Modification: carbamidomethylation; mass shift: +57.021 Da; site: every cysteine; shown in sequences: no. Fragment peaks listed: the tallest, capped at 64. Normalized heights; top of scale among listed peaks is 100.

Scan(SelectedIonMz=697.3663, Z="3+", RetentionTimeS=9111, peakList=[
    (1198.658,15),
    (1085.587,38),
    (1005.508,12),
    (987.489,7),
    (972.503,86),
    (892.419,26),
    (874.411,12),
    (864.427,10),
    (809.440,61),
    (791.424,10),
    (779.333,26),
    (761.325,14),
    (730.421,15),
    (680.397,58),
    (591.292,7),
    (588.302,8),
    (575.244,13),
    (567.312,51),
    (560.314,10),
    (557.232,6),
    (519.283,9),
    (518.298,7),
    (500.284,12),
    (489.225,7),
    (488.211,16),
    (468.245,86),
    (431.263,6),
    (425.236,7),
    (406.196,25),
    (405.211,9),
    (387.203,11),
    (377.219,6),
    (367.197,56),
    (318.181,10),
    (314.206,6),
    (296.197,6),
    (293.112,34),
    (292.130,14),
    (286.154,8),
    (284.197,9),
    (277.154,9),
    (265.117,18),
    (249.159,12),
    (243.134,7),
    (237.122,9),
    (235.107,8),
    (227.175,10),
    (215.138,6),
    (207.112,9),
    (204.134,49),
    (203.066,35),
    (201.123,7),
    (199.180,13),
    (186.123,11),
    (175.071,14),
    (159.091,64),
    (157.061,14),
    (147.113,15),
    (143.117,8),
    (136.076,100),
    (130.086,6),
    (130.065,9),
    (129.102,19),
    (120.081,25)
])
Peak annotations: {"147.113": "y1", "204.134": "y2", "367.197": "y3", "468.245": "y4", "567.312": "y5", "680.397": "y6", "809.440": "y7", "972.503": "y8", "1085.587": "y9", "203.066": "b2", "488.211": "b4", "575.244": "b5", "779.333": "b7", "892.419": "b8", "1005.508": "b9", "129.102": "y1-H2O", "130.086": "y1-NH3", "186.123": "y2-H2O", "791.424": "y7-H2O", "557.232": "b5-H2O", "761.325": "b7-H2O", "874.411": "b8-H2O", "987.489": "b9-H2O", "175.071": "a2", "864.427": "a8", "199.180": "internal IL-CO", "201.123": "internal VT", "207.112": "internal SF-CO", "215.138": "internal EI-CO", "227.175": "internal IL", "235.107": "internal SF", "237.122": "internal TY-CO", "243.134": "internal EI", "249.159": "internal LY-CO", "265.117": "internal TY", "277.154": "internal LY", "284.197": "internal GIL", "286.154": "internal VW", "292.130": "internal SFG", "293.112": "internal YE", "296.197": "internal IVT-H2O", "314.206": "internal IVT", "318.181": "internal FGI", "405.211": "internal SFGI", "406.196": "internal LYE", "431.263": "internal FGIL", "519.283": "internal LLYE", "120.081": "imm F", "136.076": "imm Y", "159.091": "imm W"}
Call: SDVWSFGILLYEIVTYGK
Probability: 99%
Chemical formula: C101H148N20O28
Share of listed intensity explained: 90%
Bond coverage: 14 of 17
Source protein: Tyrosine-protein kinase Lyn (Lyn, P25911)
Residues: 424-441
Order not shown by the fragments: S1-D2, V3-W4, F6-G7

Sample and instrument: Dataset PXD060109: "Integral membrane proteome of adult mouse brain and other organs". Sample organism: Mus musculus. Sample details: genotype: wild type; material: spleen; extract: integral membrane fraction (carbonate-extracted); time: adult. Digestion protease: trypsin.